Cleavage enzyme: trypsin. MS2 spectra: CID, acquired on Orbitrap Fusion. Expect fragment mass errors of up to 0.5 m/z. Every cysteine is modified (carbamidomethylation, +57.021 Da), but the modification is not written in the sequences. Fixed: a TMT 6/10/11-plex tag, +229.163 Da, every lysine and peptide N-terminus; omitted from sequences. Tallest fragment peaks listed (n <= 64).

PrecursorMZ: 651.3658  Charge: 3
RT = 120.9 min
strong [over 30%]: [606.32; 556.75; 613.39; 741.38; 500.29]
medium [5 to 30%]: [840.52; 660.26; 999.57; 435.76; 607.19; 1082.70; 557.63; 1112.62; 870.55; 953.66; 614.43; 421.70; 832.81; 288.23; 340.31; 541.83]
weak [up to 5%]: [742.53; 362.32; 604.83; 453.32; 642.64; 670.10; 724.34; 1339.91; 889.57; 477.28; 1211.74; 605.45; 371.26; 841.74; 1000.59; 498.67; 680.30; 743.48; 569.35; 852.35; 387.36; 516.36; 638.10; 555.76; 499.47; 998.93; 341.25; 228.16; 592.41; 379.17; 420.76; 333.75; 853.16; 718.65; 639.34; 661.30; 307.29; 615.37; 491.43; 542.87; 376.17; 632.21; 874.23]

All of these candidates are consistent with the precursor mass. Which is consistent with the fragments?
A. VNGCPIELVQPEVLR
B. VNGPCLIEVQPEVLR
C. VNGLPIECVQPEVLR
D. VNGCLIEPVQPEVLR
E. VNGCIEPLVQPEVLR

It is A, VNGCPIELVQPEVLR. Matches (b and y ions) = 20 for A, 16 for B, 15 for C, 14 for D and 17 for E.

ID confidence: high, 99%
Labelled peaks: 288.23 is y2, 371.26 is y6(2+), 435.76 is b6(2+), 477.28 is y8(2+), 500.29 is b3 or b7(2+), 541.83 is y9(2+), 556.75 is b8(2+), 606.32 is b9(2+), 613.39 is y5, 614.43 is y5 iso1, 660.26 is b4, 661.30 is b4 iso1, 724.34 is y6-NH3, 741.38 is y6, 742.53 is y6 iso1, 840.52 is y7, 870.55 is b6, 889.57 is b14(2+), 953.66 is y8, 999.57 is b7, 1000.59 is b7 iso1, 1082.70 is y9, 1112.62 is b8, 1211.74 is b9